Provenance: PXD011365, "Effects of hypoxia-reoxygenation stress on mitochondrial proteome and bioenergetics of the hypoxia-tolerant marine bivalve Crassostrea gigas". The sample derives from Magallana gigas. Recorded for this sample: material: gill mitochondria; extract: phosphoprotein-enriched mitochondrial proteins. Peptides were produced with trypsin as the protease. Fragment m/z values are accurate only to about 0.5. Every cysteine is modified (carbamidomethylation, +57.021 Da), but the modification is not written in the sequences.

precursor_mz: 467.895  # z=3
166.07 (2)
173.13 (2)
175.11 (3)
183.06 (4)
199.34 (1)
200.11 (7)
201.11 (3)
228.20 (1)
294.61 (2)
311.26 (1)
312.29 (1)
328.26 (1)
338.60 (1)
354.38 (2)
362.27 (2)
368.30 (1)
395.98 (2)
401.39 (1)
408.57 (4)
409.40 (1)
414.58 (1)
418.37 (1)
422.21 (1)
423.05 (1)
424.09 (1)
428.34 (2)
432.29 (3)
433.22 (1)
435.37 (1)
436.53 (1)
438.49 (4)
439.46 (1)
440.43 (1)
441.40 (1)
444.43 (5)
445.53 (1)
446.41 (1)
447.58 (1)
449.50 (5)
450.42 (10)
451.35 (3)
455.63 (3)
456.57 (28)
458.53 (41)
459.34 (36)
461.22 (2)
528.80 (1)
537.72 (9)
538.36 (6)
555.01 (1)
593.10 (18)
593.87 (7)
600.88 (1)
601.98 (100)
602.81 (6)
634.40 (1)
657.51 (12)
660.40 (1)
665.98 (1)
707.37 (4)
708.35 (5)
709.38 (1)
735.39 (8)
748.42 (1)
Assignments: 175.11 (y1), 183.06 (b2-NH3), 200.11 (b2), 444.43 (y10^3), 537.72 (y8^2), 593.10 (y9-H2O^2 or y9-NH3^2), 601.98 (y9^2)
Suggested sequence: AQQEELDEQRR [99%]
Formula: C55H92N20O23
Share of listed intensity explained: 38%
Residues the ladder does not order: E4-R10